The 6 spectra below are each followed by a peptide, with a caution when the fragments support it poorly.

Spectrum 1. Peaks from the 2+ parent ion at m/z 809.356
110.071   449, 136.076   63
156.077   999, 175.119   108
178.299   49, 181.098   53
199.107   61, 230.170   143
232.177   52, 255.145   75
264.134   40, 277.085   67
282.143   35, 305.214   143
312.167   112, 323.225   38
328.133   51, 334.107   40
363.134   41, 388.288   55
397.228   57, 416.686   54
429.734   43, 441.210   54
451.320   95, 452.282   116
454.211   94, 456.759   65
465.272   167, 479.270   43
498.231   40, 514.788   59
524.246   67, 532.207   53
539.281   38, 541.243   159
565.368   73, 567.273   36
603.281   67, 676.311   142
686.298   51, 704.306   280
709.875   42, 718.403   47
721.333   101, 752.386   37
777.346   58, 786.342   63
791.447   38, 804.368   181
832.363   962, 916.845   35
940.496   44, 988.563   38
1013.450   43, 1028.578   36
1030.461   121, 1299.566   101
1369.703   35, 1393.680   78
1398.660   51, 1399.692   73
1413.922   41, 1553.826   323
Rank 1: [+304.2071]-C[+45.9877]SYQPTM[+15.9949]EGVH (very likely)
What each peak is:
110.071,imm. H
136.076,imm. Y
156.077,y1
181.098,internal PT-H2O
199.107,internal PT
255.145,y2
277.085,internal M[+15.9949]E
305.214,tag ion
312.167,y3
334.107,internal M[+15.9949]EG
441.210,y4
454.211,b1
524.246,y5-CH4SO
532.207,internal PTM[+15.9949]EG
541.243,b2
676.311,a3
686.298,b3-H2O
704.306,b3
786.342,y7
804.368,a4
832.363,b4
1030.461,b6
1299.566,b9-CH4SO

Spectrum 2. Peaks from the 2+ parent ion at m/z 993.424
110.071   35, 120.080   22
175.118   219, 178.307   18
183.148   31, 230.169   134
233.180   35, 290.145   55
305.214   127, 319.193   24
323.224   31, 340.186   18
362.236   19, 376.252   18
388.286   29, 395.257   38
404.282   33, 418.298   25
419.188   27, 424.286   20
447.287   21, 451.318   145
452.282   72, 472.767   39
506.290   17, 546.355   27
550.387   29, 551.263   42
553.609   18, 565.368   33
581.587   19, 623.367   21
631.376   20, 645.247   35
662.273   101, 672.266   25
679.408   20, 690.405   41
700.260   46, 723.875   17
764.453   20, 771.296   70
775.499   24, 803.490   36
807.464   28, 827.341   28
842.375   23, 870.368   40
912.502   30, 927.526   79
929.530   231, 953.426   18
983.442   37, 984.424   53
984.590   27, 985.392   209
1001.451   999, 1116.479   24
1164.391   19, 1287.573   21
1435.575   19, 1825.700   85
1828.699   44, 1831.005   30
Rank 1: [+304.2071]-PC[+45.9877]C[+45.9877]AVDPIENEEDR (very likely)
What each peak is:
175.118,y1
290.145,y2
305.214,tag ion
340.186,internal PIE
419.188,y3
551.263,b2
645.247,y5-NH3
662.273,y5
672.266,a3
700.260,b3
771.296,b4
842.375,a5
870.368,b5
983.442,y8-H2O
984.424,precursor-H2O 2+
985.392,b6
1001.451,y8
1116.479,y9
1435.575,y12

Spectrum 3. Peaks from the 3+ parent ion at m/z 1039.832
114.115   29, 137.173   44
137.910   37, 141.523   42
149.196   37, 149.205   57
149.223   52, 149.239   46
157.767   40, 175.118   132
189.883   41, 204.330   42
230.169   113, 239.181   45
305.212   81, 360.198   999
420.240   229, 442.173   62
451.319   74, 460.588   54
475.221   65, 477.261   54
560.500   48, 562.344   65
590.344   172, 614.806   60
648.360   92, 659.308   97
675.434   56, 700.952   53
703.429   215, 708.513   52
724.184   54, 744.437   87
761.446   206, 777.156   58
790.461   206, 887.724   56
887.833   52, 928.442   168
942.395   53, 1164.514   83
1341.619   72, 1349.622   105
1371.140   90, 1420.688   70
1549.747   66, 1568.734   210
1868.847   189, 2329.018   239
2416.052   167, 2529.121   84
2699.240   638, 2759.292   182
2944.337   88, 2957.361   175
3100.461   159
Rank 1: [TMTpro]-DGLLSPGSW[Dioxidation]NGEPGGEGSRPATPSDGAGR (likely)
What each peak is:
175.118,y1
305.212,tag ion
360.198,y4
420.240,b1
475.221,y5
477.261,b2
562.344,a3
590.344,b3
614.806,y13 2+
659.308,y7
675.434,a4
703.429,b4
790.461,b5
928.442,y10
1164.514,y24 2+
1349.622,y28 2+
1371.140,b25-NH3 2+
1420.688,b11
1549.747,b12
1568.734,y17
1868.847,y20

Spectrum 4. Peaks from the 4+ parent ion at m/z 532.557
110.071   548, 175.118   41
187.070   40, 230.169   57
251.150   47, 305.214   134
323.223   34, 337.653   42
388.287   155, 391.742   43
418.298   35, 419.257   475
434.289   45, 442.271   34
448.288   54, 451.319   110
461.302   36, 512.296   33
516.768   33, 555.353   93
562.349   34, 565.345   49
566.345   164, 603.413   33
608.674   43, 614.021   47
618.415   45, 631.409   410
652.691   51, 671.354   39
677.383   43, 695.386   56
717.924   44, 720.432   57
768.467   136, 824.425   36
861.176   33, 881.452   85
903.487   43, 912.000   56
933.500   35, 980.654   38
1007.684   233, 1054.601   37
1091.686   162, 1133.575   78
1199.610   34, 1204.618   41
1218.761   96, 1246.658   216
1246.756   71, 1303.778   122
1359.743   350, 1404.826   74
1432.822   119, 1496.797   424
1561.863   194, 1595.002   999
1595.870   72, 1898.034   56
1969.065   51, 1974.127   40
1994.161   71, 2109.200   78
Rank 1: no confident match

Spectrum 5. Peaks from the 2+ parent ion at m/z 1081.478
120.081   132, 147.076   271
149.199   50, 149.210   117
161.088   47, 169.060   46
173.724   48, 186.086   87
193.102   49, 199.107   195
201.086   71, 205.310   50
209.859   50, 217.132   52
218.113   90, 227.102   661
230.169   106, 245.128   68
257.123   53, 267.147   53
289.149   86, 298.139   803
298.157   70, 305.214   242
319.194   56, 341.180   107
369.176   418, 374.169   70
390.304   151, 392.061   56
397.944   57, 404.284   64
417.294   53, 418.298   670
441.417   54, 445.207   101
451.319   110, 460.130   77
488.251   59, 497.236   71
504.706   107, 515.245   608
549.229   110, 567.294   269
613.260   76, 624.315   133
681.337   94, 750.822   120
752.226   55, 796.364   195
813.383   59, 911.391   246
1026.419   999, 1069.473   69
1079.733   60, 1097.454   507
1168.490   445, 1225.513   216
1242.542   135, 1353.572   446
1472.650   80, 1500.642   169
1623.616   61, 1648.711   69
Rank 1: [+304.2071]-LC[+45.9877]GGDDDAAGQFFPEAAQ (very likely)
What each peak is:
120.081,imm. F
147.076,y1
186.086,internal GQ
199.107,internal PE-CO
201.086,y2-NH3
217.132,internal FP-CO
218.113,y2
227.102,internal PE
245.128,internal FP
257.123,internal AGQ
289.149,y3
298.139,internal PEA
305.214,tag ion
369.176,internal PEAA
374.169,internal FPE
390.304,a1
418.298,b1
445.207,internal FPEA
497.236,y5-H2O
515.245,y5
567.294,b2
624.315,b3
681.337,b4
796.364,b5
911.391,b6
1026.419,b7
1097.454,b8
1168.490,b9
1225.513,b10
1353.572,b11
1472.650,a12
1500.642,b12

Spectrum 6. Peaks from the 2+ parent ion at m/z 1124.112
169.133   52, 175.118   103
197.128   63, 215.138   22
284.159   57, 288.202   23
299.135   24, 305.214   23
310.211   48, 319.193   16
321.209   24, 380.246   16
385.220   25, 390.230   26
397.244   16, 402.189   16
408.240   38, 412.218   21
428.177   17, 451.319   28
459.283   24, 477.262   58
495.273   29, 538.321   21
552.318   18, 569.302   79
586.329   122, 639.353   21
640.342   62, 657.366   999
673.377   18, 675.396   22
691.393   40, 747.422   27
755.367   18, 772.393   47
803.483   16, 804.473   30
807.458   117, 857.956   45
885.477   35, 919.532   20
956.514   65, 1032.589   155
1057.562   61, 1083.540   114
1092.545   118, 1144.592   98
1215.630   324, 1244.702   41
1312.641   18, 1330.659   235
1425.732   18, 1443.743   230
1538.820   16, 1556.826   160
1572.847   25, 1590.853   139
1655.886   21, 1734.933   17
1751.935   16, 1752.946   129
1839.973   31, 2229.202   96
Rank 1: unidentified

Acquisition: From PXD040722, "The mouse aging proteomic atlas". organism=Mus musculus. Proteomic atlas of aging across eight mouse tissues (aorta, brain, heart, kidney, liver, lung, gastrocnemius muscle, abdominal skin) from male mice aged 6, 15, 24 and 30 months, with 4 biological replicates per age. Whole-tissue lysates and, for five tissues, a low-soluble protein-enriched fraction were analysed with TMT16plex labelling, so each multiplexed run combines all ages. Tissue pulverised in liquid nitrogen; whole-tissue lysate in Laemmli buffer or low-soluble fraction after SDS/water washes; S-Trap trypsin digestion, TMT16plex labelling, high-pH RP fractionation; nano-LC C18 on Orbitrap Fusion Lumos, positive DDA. Protease for the digest: trypsin. The experiment used Orbitrap Fusion Lumos as its mass spectrometer.